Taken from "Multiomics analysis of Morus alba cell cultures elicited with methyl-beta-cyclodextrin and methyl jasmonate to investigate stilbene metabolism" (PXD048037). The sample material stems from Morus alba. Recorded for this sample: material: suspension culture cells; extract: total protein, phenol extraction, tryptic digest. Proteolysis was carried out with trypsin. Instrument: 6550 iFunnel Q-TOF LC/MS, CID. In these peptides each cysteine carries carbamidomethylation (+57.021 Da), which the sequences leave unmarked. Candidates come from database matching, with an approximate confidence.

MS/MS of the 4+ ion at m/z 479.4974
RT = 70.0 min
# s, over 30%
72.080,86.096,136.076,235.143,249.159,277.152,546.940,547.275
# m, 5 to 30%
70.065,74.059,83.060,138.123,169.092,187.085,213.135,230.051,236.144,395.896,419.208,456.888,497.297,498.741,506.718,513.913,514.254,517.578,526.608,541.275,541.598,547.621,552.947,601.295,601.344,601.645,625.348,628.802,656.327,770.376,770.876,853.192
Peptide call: LYVGNLHFNMTEAHLR
ID confidence: good, 90%
PTMs: none
Mass error: +1.8 ppm
Bond coverage: 6 of 15
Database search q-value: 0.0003
From protein: RNA-binding protein 39 (L484_016527, W9QGD1)
Residues: 315-330
Precursor neutral mass: 1913.960 Da
Order not fixed by the main ion series: G4-L6, H7-T11, E12-A13, H14-R16
Peak annotations: 86.096 = imm(L/I), 136.076 = imm(Y), 72.080 = imm(V), 547.275 = y14 3+ M+1, 546.940 = y14 3+, 249.159 = a2, 277.152 = b2, 770.876 = y13 2+ M+1, 770.376 = y13 2+, 74.059 = imm(T), 601.295 = y15 3+, 419.208 = y10 3+, 513.913 = y13 3+, 213.135 = y3 2+, 625.348 = y5